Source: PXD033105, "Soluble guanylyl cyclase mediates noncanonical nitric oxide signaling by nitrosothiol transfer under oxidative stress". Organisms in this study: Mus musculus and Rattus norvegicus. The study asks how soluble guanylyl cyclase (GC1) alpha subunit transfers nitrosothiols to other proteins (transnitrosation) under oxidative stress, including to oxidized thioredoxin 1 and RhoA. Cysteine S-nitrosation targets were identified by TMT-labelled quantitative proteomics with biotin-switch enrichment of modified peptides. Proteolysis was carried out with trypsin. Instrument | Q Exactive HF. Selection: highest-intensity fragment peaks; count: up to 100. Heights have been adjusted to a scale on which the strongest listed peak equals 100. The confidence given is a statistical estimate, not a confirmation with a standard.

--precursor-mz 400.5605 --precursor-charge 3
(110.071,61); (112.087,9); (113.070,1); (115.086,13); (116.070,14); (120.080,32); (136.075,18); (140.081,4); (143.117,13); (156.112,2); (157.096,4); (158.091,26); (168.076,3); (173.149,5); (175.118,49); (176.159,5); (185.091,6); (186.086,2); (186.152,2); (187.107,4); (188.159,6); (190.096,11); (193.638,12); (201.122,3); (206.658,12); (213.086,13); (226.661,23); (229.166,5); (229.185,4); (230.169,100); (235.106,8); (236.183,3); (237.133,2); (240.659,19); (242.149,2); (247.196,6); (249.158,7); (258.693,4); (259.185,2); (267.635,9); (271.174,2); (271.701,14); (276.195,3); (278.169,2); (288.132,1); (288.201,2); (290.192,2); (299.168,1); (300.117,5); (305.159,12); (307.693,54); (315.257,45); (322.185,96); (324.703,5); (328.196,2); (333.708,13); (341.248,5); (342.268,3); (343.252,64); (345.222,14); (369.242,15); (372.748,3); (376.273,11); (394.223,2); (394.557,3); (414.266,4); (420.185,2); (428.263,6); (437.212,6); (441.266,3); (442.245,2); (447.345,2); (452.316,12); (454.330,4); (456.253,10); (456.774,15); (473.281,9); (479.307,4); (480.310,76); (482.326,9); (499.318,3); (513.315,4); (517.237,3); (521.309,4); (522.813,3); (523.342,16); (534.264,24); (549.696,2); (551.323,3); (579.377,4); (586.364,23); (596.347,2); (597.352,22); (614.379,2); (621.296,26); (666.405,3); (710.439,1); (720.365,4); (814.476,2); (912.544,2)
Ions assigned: {"175.118": "y1 +R", "322.185": "y2 +F", "437.212": "y3 +D", "534.264": "y4 +P", "267.635": "y4(2+)", "621.296": "y5 +S", "720.365": "y6 +V", "343.252": "b1 +(tmt)-I", "480.310": "b2 +H", "240.659": "b2(2+)", "579.377": "b3 +V", "290.192": "b3(2+)", "666.405": "b4 +S", "333.708": "b4(2+)", "158.091": "y1-17", "305.159": "y2-17", "420.185": "y3-17", "517.237": "y4-17", "324.703": "b4-18(2+)", "315.257": "a1", "452.316": "a2", "394.557": "parent-18(3+)", "157.096": "int(SP-28)", "185.091": "int(SP)", "187.107": "int(VS)", "213.086": "int(PD)", "237.133": "int(HV)", "300.117": "int(SPD)", "110.071": "immonium H", "112.087": "immonium R-17", "120.080": "immonium F", "230.169": "intact tag"}
Call: (tmt)-IHVSPDFR
Confidence: firm
Modified residues: a TMT 6/10/11-plex tag on the N-terminus; Chemical formula: C52[13C]4H87N14[15N]O14; Calculated monoisotopic mass: 1198.6661 Da; Bond coverage: 7 of 7; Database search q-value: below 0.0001; Measured neutral mass: 1198.660 Da